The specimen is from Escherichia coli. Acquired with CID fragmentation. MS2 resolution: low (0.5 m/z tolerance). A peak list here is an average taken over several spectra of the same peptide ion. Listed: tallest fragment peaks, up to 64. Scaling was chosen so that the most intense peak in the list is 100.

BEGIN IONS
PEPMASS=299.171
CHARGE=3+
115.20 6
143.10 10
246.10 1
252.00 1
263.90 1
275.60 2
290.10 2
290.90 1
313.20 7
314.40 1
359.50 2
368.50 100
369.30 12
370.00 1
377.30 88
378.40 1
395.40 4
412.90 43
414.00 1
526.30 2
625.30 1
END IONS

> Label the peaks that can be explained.
115.20 -> a2; 143.10 -> b2; 313.20 -> y5²⁺; 368.50 -> y6-H2O²⁺ or y6-NH3²⁺; 377.30 -> y6²⁺; 412.90 -> y7²⁺

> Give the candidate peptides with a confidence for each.
AAQVLHEK
Certainty: secure, 99%

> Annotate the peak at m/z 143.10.
m/z 143.10 is due to b2, that is, the first 2 residues (AA), charge 1+.

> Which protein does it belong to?
Ribokinase (rbsK, P0A9J6), residues 208 to 215.